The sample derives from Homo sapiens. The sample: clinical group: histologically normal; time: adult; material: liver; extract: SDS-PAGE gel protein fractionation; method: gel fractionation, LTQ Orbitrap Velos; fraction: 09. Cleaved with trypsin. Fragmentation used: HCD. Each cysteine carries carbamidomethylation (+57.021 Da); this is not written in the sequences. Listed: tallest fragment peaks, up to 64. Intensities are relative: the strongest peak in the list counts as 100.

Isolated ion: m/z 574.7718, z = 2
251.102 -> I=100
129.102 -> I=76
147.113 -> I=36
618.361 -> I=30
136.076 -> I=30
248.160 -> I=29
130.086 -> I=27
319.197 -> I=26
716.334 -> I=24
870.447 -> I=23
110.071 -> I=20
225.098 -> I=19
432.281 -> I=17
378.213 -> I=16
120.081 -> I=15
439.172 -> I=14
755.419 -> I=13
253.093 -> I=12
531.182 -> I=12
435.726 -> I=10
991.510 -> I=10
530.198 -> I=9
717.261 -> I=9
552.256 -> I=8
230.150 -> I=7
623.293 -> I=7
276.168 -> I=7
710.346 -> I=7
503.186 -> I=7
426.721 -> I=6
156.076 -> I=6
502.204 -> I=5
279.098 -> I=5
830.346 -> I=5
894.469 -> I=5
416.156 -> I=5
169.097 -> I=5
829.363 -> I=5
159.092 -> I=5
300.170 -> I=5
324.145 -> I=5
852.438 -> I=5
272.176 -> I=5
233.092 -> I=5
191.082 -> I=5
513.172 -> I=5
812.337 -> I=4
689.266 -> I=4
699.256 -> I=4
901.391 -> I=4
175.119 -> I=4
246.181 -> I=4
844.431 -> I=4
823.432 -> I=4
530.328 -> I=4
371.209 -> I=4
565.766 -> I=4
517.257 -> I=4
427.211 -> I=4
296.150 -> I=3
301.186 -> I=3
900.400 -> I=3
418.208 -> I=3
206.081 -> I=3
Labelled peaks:
* 147.113 = y1
* 248.160 = y2
* 319.197 = y3
* 432.281 = y4
* 618.361 = y5
* 755.419 = y6
* 378.213 = y6^2
* 870.447 = y7
* 435.726 = y7^2
* 517.257 = y8^2
* 279.098 = b2
* 531.182 = b4
* 717.261 = b5
* 830.346 = b6
* 901.391 = b7
* 129.102 = y1-H2O
* 130.086 = y1-NH3
* 230.150 = y2-H2O
* 301.186 = y3-H2O
* 852.438 = y7-H2O
* 426.721 = y7-H2O^2
* 427.211 = y7-NH3^2
* 513.172 = b4-H2O
* 699.256 = b5-H2O
* 812.337 = b6-H2O
* 251.102 = a2
* 503.186 = a4
* 689.266 = a5
* 565.766 = precursor-H2O^2
* 225.098 = int N[Deamidated]H-CO
* 253.093 = int N[Deamidated]H
* 272.176 = int WL-CO
* 296.150 = int HW-CO
* 300.170 = int WL
* 324.145 = int HW
* 371.209 = int WLA
* 416.156 = int YN[Deamidated]H
* 439.172 = int N[Deamidated]HW
* 552.256 = int N[Deamidated]HWL
* 110.071 = Imm-H
* 136.076 = Imm-Y
* 159.092 = Imm-W
Putative peptide: DYN[Deamidated]HWLATK
Confidence in the match: 99%
Mods: deamidation on N3
Mass error: -0.7 ppm
Bonds covered: 8 of 8
Precursor neutral mass: 1147.529 Da
Residues the ladder does not order: none